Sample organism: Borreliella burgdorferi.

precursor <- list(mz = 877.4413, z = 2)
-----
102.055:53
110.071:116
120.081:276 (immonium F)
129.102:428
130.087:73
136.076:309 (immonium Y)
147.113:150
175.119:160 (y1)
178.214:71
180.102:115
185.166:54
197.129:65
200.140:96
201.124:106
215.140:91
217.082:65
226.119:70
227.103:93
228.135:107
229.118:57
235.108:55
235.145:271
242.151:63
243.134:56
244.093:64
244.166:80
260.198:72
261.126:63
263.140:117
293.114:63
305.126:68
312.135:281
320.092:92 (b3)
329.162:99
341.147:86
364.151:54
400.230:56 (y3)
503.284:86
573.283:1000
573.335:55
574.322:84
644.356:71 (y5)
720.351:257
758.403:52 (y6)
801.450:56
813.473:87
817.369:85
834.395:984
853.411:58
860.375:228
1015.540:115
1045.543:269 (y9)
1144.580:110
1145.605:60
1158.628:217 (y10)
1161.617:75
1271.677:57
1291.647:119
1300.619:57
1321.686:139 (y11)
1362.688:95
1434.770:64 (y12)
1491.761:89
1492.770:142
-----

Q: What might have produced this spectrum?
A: GDM(ox)LYISSLNPFPQR
Confidence: very likely, 90%

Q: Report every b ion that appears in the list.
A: b3.